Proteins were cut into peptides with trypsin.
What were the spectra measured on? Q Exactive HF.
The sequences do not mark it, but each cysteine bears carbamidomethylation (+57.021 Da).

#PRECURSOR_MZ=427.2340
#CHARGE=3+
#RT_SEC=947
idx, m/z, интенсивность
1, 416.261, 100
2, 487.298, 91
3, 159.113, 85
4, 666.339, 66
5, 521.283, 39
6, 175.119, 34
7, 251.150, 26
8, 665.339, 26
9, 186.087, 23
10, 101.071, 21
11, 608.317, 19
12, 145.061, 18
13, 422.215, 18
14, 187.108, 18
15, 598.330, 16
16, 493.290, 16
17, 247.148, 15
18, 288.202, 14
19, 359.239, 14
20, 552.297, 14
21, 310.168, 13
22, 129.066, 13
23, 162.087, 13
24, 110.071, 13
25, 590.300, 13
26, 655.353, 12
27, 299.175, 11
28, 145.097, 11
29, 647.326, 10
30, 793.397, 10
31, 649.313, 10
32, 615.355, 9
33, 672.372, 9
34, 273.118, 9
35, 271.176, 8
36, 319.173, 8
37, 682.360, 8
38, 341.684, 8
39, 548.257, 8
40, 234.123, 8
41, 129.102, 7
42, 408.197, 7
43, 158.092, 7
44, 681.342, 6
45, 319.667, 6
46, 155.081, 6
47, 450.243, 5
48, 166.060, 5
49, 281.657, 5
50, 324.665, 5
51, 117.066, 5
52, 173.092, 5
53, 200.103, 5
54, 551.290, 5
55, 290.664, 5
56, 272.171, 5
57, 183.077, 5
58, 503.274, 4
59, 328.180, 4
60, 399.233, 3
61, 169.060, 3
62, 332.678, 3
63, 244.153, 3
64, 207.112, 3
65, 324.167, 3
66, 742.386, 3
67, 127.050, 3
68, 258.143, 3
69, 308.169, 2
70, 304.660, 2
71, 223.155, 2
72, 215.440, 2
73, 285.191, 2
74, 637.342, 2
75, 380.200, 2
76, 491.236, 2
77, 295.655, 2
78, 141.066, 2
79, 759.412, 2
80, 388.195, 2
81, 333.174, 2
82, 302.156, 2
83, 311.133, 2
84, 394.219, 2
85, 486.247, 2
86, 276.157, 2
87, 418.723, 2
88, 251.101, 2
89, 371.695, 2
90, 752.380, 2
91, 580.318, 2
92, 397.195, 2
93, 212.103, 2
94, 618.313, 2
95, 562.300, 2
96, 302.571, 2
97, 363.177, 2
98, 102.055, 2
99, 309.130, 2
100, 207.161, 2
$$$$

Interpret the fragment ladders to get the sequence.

The neutral mass is 1278.680 Da for the 3+ precursor at m/z 427.2340.

Here is the y series, read from the C-terminus and starting from water plus a proton (19.018):
y1 175.119: +156.101 = R
y2 288.202: +113.083 = L/I
y3 359.239: +71.037 = A
y4 416.261: +57.022 = G
y5 487.298: +71.037 = A
y6 615.355: +128.057 = Q
y7 672.372: +57.017 = G
y8 759.412: +87.040 = S
The gap from the last y ion to the whole peptide (MH+) is 520.28, which corresponds to residues not identified by this step

b series read N-terminus first; origin at a proton (1.007):
b2 251.150: +250.143 = a gap consistent with H + L/I
b3 308.169: +57.019 = G
b(n) 422.215: +114.046 = possibly N, or G + G
b(n) 521.283: +99.068 = V
b(n) 608.317: +87.034 = S
b(n) 665.339: +57.022 = G
b(n) 793.397: +128.058 = Q

What the steps support is {250.143}G{114.046}VSGQAGALR; they leave the rest open. L stands for leucine or isoleucine, which have the same mass.

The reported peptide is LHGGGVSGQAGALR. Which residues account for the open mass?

LH accounts for the 250.143 gap (calc. 250.143).
GG accounts for the 114.046 gap (calc. 114.043).
Calculated mass 1278.679 Da; observed 1278.680 Da.

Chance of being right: 99%
Assigned peaks:
imm. Q	101.07
imm. H	110.07
internal SG-CO	117.07
internal SG-H2O	127.05
internal AG	129.07
internal SG	145.06
y1-NH3	158.09
internal VS-CO	159.11
y1	175.12
internal GQ	186.09
internal VS	187.11
internal QA	200.10
a2	223.16
y5++	244.15
b2	251.15
y2-NH3	271.18
internal SGQ	273.12
y2	288.20
b7-H2O++	295.66
b7++	304.66
b3	308.17
internal HGGG	309.13
b8-H2O++	324.17
y7-NH3++	328.18
b8++	333.17
y3	359.24
y8-NH3++	371.70
b9-H2O++	388.20
a5	394.22
b9++	397.20
y4-NH3	399.23
y4	416.26
b5	422.22
y5	487.30
a6	493.29
b6-H2O	503.27
b6	521.28
a7	580.32
b7-H2O	590.30
y6-NH3	598.33
b7	608.32
y6	615.36
a8	637.34
b8-H2O	647.33
y7-NH3	655.35
b8	665.34
y7	672.37
y8-NH3	742.39
y8	759.41
b9	793.40